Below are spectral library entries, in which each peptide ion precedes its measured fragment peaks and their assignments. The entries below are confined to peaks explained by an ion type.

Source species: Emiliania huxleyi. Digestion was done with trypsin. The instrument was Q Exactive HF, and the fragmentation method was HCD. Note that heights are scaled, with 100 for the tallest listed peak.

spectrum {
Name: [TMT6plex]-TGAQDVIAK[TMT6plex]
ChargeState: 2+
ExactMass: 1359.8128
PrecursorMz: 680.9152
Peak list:
(230.171,90)(intact tag) (303.223,14)(a1) (331.218,17)(b1) (376.276,36)(y1) (388.240,18)(b2) (431.282,16)(a3) (447.313,48)(y2) (459.277,20)(b3)
(559.340,5)(a4) (560.398,21)(y3) (587.335,11)(b4) (659.466,31)(y4) (672.407,3)(prec-NH3++) (702.363,100)(b5) (773.437,4)(a6) (774.494,5)(y5)
(801.430,21)(b6) (886.522,3)(a7) (902.552,3)(y6) (914.515,13)(b7) (985.552,6)(b8) (1030.612,6)(y8)
}
Estimated probability: 99%

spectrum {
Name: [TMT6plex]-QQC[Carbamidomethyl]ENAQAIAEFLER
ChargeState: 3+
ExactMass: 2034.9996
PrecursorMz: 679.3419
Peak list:
(102.055,13)(imm E) (120.081,44)(imm F) (158.093,12)(y1-NH3) (175.119,40)(y1) (230.170,100)(intact tag) (304.162,11)(y2) (358.229,36)(b1) (486.288,43)(b2)
(564.314,16)(y4) (646.318,21)(b3) (764.393,11)(y6) (775.361,12)(b4) (889.404,11)(b5)
}
Estimated probability: 99%

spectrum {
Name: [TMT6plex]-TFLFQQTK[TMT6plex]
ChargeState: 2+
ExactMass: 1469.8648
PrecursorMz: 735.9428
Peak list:
(120.081,6)(imm F) (230.170,100)(intact tag) (303.223,5)(a1) (331.218,12)(b1) (376.276,27)(y1) (450.292,4)(a2) (460.276,2)(b2-H2O) (477.324,6)(y2)
(478.287,10)(b2) (563.375,2)(a3) (591.370,7)(b3)
}
Estimated probability: 98%

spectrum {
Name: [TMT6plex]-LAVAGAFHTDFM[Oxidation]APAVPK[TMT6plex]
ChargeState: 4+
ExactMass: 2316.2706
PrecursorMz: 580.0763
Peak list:
(110.072,16)(imm H) (120.081,17)(imm F) (141.102,14)(internal AP-CO) (169.097,22)(internal AP) (230.170,59)(intact tag) (237.168,37)(y2++) (315.260,5)(a1) (343.254,10)(b1)
(376.276,58)(y1) (414.292,13)(b2) (473.329,100)(y2) (498.795,6)(b8++) (513.361,8)(b3) (549.319,5)(b9++) (584.398,5)(b4) (597.828,10)(b10-H2O++)
(606.833,30)(b10++) (641.419,8)(b5) (680.367,15)(b11++) (712.456,10)(b6) (753.885,7)(b12++) (859.524,9)(b7)
}
Estimated probability: 99%

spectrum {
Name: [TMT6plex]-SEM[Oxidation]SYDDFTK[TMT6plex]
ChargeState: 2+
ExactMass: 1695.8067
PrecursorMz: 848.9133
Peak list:
(230.170,100)(intact tag) (289.207,10)(a1) (317.203,18)(b1) (376.276,35)(y1) (418.250,17)(a2) (446.245,26)(b2) (477.324,8)(y2) (529.283,7)(b3-CH4SO)
(616.315,5)(b4-CH4SO) (624.392,27)(y3) (739.419,9)(y4) (816.912,23)(prec-CH4SO++) (854.446,3)(y5) (894.405,10)(b6-CH4SO) (1009.431,16)(b7-CH4SO) (1187.580,3)(y8-CH4SO)
}
Estimated probability: 99%